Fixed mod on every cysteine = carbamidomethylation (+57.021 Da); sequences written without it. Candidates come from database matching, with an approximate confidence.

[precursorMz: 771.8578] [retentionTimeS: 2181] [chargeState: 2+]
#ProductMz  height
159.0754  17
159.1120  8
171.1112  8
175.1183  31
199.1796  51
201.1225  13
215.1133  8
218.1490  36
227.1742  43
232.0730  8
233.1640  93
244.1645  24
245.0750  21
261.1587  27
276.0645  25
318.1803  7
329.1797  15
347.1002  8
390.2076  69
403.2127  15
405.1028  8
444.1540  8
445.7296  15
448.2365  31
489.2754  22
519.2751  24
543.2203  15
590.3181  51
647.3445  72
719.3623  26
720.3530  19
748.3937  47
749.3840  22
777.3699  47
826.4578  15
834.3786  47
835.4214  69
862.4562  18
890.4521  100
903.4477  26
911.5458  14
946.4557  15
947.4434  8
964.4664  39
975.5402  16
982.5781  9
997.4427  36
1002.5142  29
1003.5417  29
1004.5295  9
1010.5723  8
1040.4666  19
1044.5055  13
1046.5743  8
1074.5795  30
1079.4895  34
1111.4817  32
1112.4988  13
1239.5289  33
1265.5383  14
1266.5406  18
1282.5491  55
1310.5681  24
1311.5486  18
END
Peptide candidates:
1) LFGNNYDEAATEAK | confident
Modified residues: none | Molecular formula: C67H99N17O25 | Calculated monoisotopic mass: 1541.6998 Da | Precursor mass error: +0.8 ppm | Share of listed intensity explained: 24% | Organism: Phaeodactylum tricornutum | Observed mass: 1541.701 Da | Order not shown by the fragments: L1-F2, D7-A9, T11-E12, A13-K14
Fragment annotation:
ion	m/z
a2	233.1640
y12	1282.5491
y8	834.3786
y9	997.4427
y2	218.1490
y10	1111.4817
y4	448.2365
b2	261.1587
y5	519.2751
y3-H2O	329.1797
y2-NH3	201.1225
b3	318.1803

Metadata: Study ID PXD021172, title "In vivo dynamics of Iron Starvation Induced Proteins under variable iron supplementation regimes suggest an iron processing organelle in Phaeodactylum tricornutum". Derived from Phaeodactylum tricornutum. Experimental condition: material: cells. The protein sample was treated with trypsin for digestion. Mass spectrometer used: Q Exactive Plus.